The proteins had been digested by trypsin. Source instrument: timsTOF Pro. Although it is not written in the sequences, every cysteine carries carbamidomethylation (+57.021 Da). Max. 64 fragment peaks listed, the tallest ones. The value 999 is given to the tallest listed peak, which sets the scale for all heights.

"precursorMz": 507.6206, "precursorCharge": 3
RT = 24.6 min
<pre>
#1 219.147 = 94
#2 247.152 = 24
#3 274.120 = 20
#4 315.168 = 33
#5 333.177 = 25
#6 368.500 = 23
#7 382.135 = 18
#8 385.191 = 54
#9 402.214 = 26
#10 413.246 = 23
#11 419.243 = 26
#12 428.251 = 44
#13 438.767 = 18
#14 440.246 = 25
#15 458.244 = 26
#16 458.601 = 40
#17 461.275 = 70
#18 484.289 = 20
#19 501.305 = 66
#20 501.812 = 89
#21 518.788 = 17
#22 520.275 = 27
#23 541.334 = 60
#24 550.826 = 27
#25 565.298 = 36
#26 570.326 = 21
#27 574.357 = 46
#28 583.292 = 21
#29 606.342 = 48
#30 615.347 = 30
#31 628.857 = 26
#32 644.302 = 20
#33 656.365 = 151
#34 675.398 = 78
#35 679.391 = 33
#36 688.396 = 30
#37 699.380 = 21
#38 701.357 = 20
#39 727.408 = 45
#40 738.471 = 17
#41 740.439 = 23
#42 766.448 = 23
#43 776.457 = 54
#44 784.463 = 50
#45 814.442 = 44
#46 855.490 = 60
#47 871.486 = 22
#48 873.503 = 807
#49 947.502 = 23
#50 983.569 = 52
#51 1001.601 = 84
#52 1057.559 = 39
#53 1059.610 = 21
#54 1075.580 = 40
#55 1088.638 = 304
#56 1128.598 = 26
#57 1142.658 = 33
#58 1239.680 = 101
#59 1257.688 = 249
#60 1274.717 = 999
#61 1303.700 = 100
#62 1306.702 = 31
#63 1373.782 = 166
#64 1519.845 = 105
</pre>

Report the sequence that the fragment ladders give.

Charge 3+ and m/z 507.6206 put the neutral mass of the precursor at 1519.840 Da.

y series, reading in from the C-terminus, initial value water plus a proton (19.018):
y 333.177: +314.159 = a gap that may be K + W (this step gives no order)
y 461.275: +128.098 = K
y 574.357: +113.082 = L/I
y 675.398: +101.041 = T
y 776.457: +101.059 = T
y 873.503: +97.046 = P
y 1001.601: +128.098 = K
y 1088.638: +87.037 = S
y 1274.717: +186.079 = W
y 1373.782: +99.065 = V
Gap between the last y ion and the whole peptide (MH+): 147.07 = F

We read the b series from the N-terminus, starting from a proton (1.007):
b 947.502: +946.495 = residues not identified by this step
b 1303.700: +356.198 = residues not identified by this step
From the end of the b ladder to the whole peptide (MH+, less water): 199.14 = a gap that may be A + K (this step gives no order)

Between the cleavages of b 1303.700 and y 333.177, by the precursor mass: 115.02 = D

What the steps support is FVWSKPTTLKD[199.14]; they leave the rest open. I and L are not distinguished.

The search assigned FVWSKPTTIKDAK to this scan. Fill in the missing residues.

Gap 199.14 -> AK (199.132)
Total: 1519.840 Da calculated, 1519.840 Da from the precursor.

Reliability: firm, 99%
Peak annotations: a2 = 219.15 | int. WS = 274.12 | y3-H2O = 315.17 | y3 = 333.18 | int. WSK = 402.21 | y8-H2O++ = 428.25 | y12+++ = 458.60 | y4 = 461.28 | y9++ = 501.31 | int. PTTIK = 541.33 | y5 = 574.36 | y11-H2O++ = 628.86 | int. PTTIKD = 656.37 | y6 = 675.40 | y7 = 776.46 | y8-H2O = 855.49 | y8 = 873.50 | b8 = 947.50 | y9 = 1001.60 | y10 = 1088.64 | y11-NH3 = 1257.69 | y11 = 1274.72 | b11 = 1303.70 | y12 = 1373.78